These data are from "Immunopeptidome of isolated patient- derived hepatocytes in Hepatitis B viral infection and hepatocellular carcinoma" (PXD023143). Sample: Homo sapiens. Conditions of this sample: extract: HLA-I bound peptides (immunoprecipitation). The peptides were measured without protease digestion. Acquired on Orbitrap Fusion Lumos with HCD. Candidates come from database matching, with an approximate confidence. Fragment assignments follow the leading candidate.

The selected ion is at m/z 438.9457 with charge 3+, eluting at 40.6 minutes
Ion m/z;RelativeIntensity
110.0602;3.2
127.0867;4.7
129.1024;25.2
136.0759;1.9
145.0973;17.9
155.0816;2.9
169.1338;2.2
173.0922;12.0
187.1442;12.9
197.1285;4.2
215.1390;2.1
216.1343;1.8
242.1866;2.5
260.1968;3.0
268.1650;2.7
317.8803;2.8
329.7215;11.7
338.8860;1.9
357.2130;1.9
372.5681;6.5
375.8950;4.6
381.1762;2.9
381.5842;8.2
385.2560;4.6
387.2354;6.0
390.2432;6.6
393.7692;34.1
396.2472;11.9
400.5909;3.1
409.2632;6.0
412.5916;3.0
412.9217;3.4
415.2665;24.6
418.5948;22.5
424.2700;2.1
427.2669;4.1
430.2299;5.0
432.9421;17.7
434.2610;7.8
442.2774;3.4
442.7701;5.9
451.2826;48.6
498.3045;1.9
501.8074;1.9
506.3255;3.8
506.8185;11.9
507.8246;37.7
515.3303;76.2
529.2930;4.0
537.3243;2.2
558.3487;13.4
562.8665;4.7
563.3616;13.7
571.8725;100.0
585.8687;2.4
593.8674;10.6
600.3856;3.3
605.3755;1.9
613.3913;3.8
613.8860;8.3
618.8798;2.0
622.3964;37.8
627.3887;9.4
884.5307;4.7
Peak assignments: y2 +LK at 260.1968 | y6^2 at 393.7692 | y7^2 +D at 451.2826 | y8^2 +K at 515.3303 | y9^2 +L at 571.8725 | y9^3 at 381.5842 | y10^2 +T at 622.3964 | y10^3 at 415.2665 | b2 +AT at 173.0922 | b5 +LKD at 529.2930 | y1-18 at 129.1024 | y2-18 at 242.1866 | y6-17^2 at 385.2560 | y7-17 at 884.5307 | y7-18^2 at 442.2774 | y7-17^2 at 442.7701 | y8-18^2 at 506.3255 | y8-17^2 at 506.8185 | y9-18^2 at 562.8665 | y9-17^2 at 563.3616 | y10-18^2 at 613.3913 | y10-17^2 at 613.8860 | b2-18 at 155.0816 | b3-18 at 268.1650 | a2 at 145.0973 | precursor-18^3 at 432.9421 | int(TL-28) at 187.1442 | int(TL-18) at 197.1285 | int(TL) at 215.1390 | int(LKD) at 357.2130
Rank 1: ATLKDITRRLK 0.99
Chemical formula: C57H107N19O16; Calculated monoisotopic mass: 1313.8143 Da; Precursor error: +0.7 ppm; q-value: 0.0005; Protein match: ATP synthase F(1) complex subunit gamma, mitochondrial (ATP5F1C, P36542); Protein positions: 26-36; Protein's organism: Homo sapiens; Observed mass: 1313.815 Da